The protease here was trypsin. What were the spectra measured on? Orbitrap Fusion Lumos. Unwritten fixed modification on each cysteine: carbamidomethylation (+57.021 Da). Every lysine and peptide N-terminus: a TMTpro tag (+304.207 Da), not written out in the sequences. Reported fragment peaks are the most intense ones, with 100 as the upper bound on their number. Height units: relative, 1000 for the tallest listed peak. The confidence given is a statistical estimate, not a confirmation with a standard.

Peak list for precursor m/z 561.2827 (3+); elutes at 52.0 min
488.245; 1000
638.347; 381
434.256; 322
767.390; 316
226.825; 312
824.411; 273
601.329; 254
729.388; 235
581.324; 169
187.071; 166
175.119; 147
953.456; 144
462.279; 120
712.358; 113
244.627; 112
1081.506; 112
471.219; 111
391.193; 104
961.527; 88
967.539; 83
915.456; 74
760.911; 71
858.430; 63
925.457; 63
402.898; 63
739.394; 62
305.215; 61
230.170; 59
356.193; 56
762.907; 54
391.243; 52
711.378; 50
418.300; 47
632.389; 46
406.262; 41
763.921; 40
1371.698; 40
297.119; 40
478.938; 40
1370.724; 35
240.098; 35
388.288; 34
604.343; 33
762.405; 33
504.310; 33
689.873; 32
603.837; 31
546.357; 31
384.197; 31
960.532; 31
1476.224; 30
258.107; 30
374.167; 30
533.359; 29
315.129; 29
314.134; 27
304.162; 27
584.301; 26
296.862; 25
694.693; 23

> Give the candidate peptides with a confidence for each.
EFGEGEQLPSER
ID confidence: very strong

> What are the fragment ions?
175.119: y1 | 304.162: y2 | 391.193: y3 | 488.245: y4 | 244.627: y4²⁺ | 601.329: y5 | 729.388: y6 | 858.430: y7 | 915.456: y8 | 434.256: b1 | 581.324: b2 | 638.347: b3 | 767.390: b4 | 824.411: b5 | 953.456: b6 | 1081.506: b7 | 374.167: y3-NH3 | 471.219: y4-NH3 | 584.301: y5-NH3 | 711.378: y6-H2O | 712.358: y6-NH3 | 356.193: y6-H2O²⁺ | 406.262: a1 | 739.394: a4 | 925.457: a6 | 187.071: int GE | 240.098: int EQ-H2O | 258.107: int EQ | 297.119: int GEQ-H2O | 314.134: int PSE | 315.129: int GEQ | 305.215: intact tag